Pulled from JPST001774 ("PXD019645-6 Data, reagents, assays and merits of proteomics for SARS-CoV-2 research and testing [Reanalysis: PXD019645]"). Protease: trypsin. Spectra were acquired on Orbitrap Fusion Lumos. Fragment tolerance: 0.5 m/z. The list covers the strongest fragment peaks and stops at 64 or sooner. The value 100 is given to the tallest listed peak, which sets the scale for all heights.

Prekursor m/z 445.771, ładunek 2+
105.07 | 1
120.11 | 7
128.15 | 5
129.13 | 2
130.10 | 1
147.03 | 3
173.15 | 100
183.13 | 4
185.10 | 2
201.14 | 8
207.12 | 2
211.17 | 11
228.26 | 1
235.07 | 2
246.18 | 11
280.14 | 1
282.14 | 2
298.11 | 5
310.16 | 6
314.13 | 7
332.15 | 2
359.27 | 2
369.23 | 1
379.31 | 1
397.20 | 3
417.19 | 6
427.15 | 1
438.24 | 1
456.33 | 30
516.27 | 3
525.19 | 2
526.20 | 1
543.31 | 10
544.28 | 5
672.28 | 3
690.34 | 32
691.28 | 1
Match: SIFSPLVK (firm, 99%)
Backbone bonds with an ion: 6 of 7 | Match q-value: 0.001 | Stretches of unproven order: S1-I2
Interpreted peaks:
imm. F: 120.11
y1: 147.03
a2: 173.15
b2-H2O: 183.13
b2: 201.14
y2: 246.18
y3: 359.27
b4-H2O: 417.19
y4: 456.33
y5: 543.31
y6: 690.34
y6 iso1: 691.28